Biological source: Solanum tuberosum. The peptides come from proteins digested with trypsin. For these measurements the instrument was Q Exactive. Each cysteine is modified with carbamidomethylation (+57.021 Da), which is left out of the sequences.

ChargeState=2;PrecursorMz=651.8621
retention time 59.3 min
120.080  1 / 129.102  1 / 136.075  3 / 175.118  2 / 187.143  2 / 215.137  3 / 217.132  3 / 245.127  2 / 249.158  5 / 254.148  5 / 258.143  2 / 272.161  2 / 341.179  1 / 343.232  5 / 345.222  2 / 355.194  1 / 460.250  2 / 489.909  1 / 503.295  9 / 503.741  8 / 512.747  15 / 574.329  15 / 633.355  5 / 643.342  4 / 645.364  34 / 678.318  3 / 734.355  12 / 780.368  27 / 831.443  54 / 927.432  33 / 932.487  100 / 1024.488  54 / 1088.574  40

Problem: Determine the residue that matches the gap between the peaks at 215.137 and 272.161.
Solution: The two peaks differ by 57.024; this matches glycine (G), residue mass 57.021.

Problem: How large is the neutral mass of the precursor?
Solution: The expression (m/z − 1.00728) × 2 evaluates to 1301.710 Da.

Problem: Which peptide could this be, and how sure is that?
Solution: LTGVTWAAGALSR 99%

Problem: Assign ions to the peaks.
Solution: 175.118 y1 | 503.295 y5 | 574.329 y6 | 645.364 y7 | 831.443 y8 | 932.487 y9 | 1088.574 y11 | 215.137 b2 | 272.161 b3 | 245.127 y2-NH3 | 254.148 b3-H2O | 187.143 a2 | 643.342 precursor-NH3++ | 258.143 TGV internal

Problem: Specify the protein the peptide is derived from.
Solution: RRM domain-containing protein (KY290_030264, A0ABQ7UN42), residues 208 to 220 (shared; other genes: 1).

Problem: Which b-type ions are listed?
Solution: b2 and b3.

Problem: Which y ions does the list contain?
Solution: y1, y5, y6, y7, y8, y9 and y11.